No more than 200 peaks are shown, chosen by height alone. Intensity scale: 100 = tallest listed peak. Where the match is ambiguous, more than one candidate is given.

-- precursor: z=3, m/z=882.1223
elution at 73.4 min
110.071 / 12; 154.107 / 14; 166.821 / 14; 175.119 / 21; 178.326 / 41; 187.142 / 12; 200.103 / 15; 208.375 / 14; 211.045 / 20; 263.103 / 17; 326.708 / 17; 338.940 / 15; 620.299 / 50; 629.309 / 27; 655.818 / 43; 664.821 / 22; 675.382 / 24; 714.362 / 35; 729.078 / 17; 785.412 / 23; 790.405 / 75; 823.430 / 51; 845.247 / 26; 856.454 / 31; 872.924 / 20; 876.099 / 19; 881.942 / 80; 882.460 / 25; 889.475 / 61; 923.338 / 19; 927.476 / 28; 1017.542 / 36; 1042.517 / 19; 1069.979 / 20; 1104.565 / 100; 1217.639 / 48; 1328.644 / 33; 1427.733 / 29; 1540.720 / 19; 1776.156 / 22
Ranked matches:
#1 RSELDLAAADQSAVLSQVDSATLQR (confidence 99%)
Mass error: -0.5 ppm | Explained intensity: 58% | Backbone bonds with an ion: 13 of 24 | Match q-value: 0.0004
Assignments: y1 at 175.12, y6 at 675.38, y7 at 790.41, y8 at 889.48, y9 at 1017.54, y10 at 1104.57, y11 at 1217.64, b7 at 785.41, b8 at 856.45, b9 at 927.48, b10 at 1042.52, b12++ at 629.31, b13 at 1328.64, b13++ at 664.82, b14 at 1427.73, b14++ at 714.36, b12-H2O++ at 620.30, b13-H2O++ at 655.82

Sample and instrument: The study's record names Yarrowia lipolytica and Rhodotorula toruloides. The sample: strain: IFO0880; material: cells; method: label-free data-dependent acquisition, Orbitrap Fusion Lumos. Digestion was done with trypsin. Fragmented using HCD.